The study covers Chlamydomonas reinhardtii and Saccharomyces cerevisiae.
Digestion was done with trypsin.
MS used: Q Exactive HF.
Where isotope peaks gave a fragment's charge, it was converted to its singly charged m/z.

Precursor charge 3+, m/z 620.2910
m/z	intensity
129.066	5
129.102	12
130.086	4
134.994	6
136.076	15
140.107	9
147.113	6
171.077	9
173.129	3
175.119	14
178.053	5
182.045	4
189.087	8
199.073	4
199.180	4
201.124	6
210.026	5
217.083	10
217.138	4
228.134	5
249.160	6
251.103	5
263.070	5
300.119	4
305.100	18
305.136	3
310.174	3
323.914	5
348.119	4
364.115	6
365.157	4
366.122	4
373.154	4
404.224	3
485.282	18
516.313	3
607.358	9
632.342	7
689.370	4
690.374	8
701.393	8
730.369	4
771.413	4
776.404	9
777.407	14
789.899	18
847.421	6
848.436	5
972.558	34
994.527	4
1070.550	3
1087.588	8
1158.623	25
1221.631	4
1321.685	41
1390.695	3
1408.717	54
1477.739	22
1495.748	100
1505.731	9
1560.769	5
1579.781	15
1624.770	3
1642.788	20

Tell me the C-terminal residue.
Arginine, i.e. R.

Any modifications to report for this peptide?
Yes, the peptide is modified: oxidation on M3.

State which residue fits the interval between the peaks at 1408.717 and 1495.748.
They sit 87.031 apart, and that matches serine (S) (residue mass 87.032).

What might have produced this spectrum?
TDM[+15.9949]SSYADALREVSAAR (confidence 0.99)

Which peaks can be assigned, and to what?
136.08,imm(Y)
175.12,y1
189.09,a2
199.07,b2-H2O
217.08,b2
251.10,int. SY
263.07,int. DM[+15.9949]
300.12,b3-CH4SO
364.12,b3
404.22,y4
485.28,y5-H2O
632.34,y6
771.41,y7-NH3
972.56,y9
1070.55,y10-NH3
1087.59,y10
1158.62,y11
1321.69,y12
1390.70,y13-H2O
1408.72,y13
1477.74,y14-H2O
1495.75,y14
1624.77,y15-H2O
1642.79,y15

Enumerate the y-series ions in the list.
y1, y4, y6, y9, y10, y11, y12, y13, y14 and y15.

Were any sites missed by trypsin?
The number of missed sites is 1: after R11.